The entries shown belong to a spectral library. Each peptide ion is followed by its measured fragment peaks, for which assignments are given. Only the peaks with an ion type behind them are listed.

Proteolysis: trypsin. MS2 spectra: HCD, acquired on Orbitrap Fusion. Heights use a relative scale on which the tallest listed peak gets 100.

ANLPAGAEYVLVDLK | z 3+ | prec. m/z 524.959
BEGIN PEAKS
136.076 / 95 Imm-Y
141.102 / 18 int PA-28
147.113 / 27 y1
158.093 / 11 a2
169.061 / 28 b2-17
169.097 / 13 int PA
185.165 / 17 int VL-28
186.088 / 100 b2
213.160 / 18 int VL
226.119 / 24 int PAG
235.144 / 15 int YV-28
242.187 / 5 y2-18
260.197 / 76 y2
263.139 / 9 int YV
293.114 / 5 int EY
297.156 / 19 int PAGA
299.172 / 10 b3
328.187 / 43 int LVD
357.213 / 4 y3-18
375.223 / 38 y3
392.182 / 8 int EYV
426.198 / 34 int PAGAE
427.256 / 8 int VLVD
441.270 / 5 int LVDL
474.292 / 43 y4
507.256 / 8 b6-17
567.326 / 5 a7
578.294 / 6 b7-17
587.376 / 97 y5
589.261 / 18 int PAGAEY
595.320 / 12 b7
686.443 / 40 y6
696.366 / 7 a8
707.339 / 7 b8-17
724.361 / 14 b8
849.506 / 20 y7
887.422 / 7 b9
978.547 / 7 y8
1106.602 / 15 y10
1177.641 / 12 y11
END PEAKS
Assignment confidence: confident, 99%

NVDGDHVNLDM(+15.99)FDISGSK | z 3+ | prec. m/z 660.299
BEGIN PEAKS
186.124 / 100 a2
214.118 / 10 b2
291.167 / 17 y3
310.115 / 7 int GDH
360.189 / 6 y4-18
378.198 / 34 y4
410.136 / 6 int DM(+15.99)F
425.142 / 35 int DGDH
491.283 / 43 y5
606.310 / 28 y6
638.254 / 20 b6
707.847 / 10 y13-64^2
739.850 / 8 y13^2
753.379 / 20 y7
836.412 / 14 y8-64
851.385 / 18 y16-64^2
874.873 / 7 y16-17^2
883.388 / 18 y16^2
900.415 / 8 y8
951.438 / 24 y9-64
1015.440 / 7 y9
1128.522 / 11 y10
1178.566 / 32 y11-64
1242.561 / 25 y11
1277.631 / 14 y12-64
END PEAKS
Assignment confidence: confident, 99%

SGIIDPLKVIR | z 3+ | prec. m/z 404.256
BEGIN PEAKS
117.066 / 15 a2
143.118 / 32 int GI-28
145.061 / 11 b2
158.093 / 2 y1-17
171.113 / 7 int GI
175.119 / 20 y1
183.149 / 33 int PL-28
185.092 / 4 int DP-28
185.165 / 2 int VI-28
199.180 / 14 int II-28
201.123 / 10 int ID-28
211.144 / 12 int PL
213.087 / 6 int DP
213.160 / 2 int VI
227.176 / 2 int II
228.170 / 2 int KV
229.118 / 9 int ID
240.134 / 2 b3-18
242.187 / 4 int LK
249.674 / 2 y4-17^2
258.145 / 3 b3
258.187 / 4 y4^2
271.176 / 4 y2-17
288.203 / 9 y2
314.730 / 5 y5^2
326.172 / 3 int IDP
339.239 / 6 int PLK
341.255 / 1 int LKV
342.202 / 2 int IID
363.255 / 62 y6^2
370.246 / 2 y3-17
387.271 / 28 y3
411.763 / 2 y7-18^2
412.260 / 3 y7-17^2
420.769 / 11 y7^2
438.308 / 7 int PLKV
477.311 / 3 y8^2
498.340 / 6 y4-17
515.367 / 62 y4
551.393 / 3 int PLKVI
611.425 / 2 y5-17
628.451 / 34 y5
708.478 / 8 y6-17
725.503 / 100 y6
822.522 / 1 y7-18
823.503 / 2 y7-17
840.529 / 19 y7
953.614 / 6 y8
END PEAKS
Assignment confidence: confident, 99%

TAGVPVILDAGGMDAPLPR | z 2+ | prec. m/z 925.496
BEGIN PEAKS
169.096 / 2 int AP
169.134 / 22 int VP-28
173.092 / 19 b2
175.119 / 2 y1
197.128 / 35 int VP
199.180 / 2 int IL-28
227.175 / 2 int IL
230.114 / 62 b3
255.145 / 4 y2-17
272.172 / 3 y2
301.188 / 19 a4
310.213 / 25 int PVI
311.171 / 2 b4-18
329.182 / 9 b4
342.202 / 3 int ILD
409.280 / 2 int VPVI
423.297 / 5 int PVIL
426.236 / 3 b5
465.286 / 2 y4-17
482.309 / 11 y4
497.307 / 3 a6
525.303 / 3 b6
538.324 / 6 int PVILD
553.346 / 46 y5
609.361 / 2 int PVILDA
668.374 / 4 y6
761.409 / 7 y15^2
856.434 / 7 y8
913.455 / 28 y9
984.492 / 39 y10
1099.521 / 56 y11
1212.603 / 53 y12
1325.688 / 37 y13
1424.753 / 9 y14
1521.807 / 100 y15
END PEAKS
Assignment confidence: confident, 99%

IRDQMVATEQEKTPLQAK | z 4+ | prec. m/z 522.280
BEGIN PEAKS
173.092 / 4 int AT
200.139 / 4 y2-18
203.102 / 6 int TE-28
213.087 / 3 int TE-18
218.150 / 21 y2
231.098 / 5 int TE
240.098 / 8 int EQ-18
253.166 / 9 b2-17
257.143 / 5 b4^2
258.108 / 9 int EQ
270.193 / 4 b2
322.663 / 4 b5^2
328.198 / 8 y3-18
329.182 / 10 y3-17
339.203 / 9 int PLQ
346.208 / 10 y3
359.156 / 4 int TEQ
368.193 / 3 b3-17
385.219 / 21 b3
410.240 / 4 int PLQA
430.193 / 3 int ATEQ
459.293 / 4 y4
485.283 / 16 a4
496.252 / 4 b4-17
512.793 / 8 y9-18^2
513.279 / 100 b4
556.345 / 39 y5
577.315 / 9 y10-18^2
586.320 / 10 y10^2
616.324 / 45 a5
627.293 / 6 b5-17
627.838 / 4 y11-18^2
636.844 / 24 y11^2
639.383 / 3 y6-18
644.318 / 84 b5
657.393 / 19 y6
663.357 / 11 y12-18^2
672.362 / 50 y12^2
715.392 / 6 a6
721.896 / 9 y13^2
743.387 / 8 b6
785.488 / 11 y7
914.531 / 9 y8
1042.589 / 4 y9
END PEAKS
Assignment confidence: confident, 99%